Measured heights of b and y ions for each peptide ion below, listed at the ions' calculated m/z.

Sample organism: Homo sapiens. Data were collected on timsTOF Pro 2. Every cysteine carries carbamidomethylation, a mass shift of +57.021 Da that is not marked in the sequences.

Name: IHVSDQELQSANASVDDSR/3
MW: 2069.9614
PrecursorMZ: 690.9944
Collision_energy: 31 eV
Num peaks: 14
377.178 262 y3+
432.196 428 y8++
461.735 583 b8++
552.278 559 b5+
569.280 999 b10++
591.273 880 y5+
678.305 714 y6+
697.339 535 b13++
749.342 488 y7+
809.379 131 b7+
863.385 559 y8+
934.422 511 y9+
1021.454 440 y10+
1149.513 119 y11+

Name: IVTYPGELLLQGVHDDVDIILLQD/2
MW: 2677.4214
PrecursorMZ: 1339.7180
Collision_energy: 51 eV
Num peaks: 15
262.103 510 y2+
314.207 357 b3+
375.187 683 y3+
477.271 662 b4+
488.271 999 y4+
601.356 662 y5+
714.440 112 y6+
760.388 601 b7+
829.467 469 y7+
873.472 398 b8+
928.535 357 y8+
1099.640 204 b10+
1227.698 133 b11+
1383.788 214 b13+
1451.738 112 y13+

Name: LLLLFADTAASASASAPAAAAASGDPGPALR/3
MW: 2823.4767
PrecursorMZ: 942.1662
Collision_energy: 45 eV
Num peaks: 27
227.175 119 b2+
288.203 129 y2+
340.259 331 b3+
453.344 559 b4+
456.293 155 y4+
541.783 259 y12++
577.302 404 y13++
600.412 295 b5+
610.367 999 y6+
661.347 248 y15++
671.449 471 b6+
725.394 238 y7+
740.381 109 y17++
782.416 430 y8+
786.476 145 b7+
869.448 197 y9+
887.524 248 b8+
940.485 191 y10+
958.561 233 b9+
1011.522 290 y11+
1029.598 254 b10+
1082.559 52 y12+
1116.630 331 b11+
1153.596 207 y13+
1187.667 243 b12+
1224.633 119 y14+
1321.686 119 y15+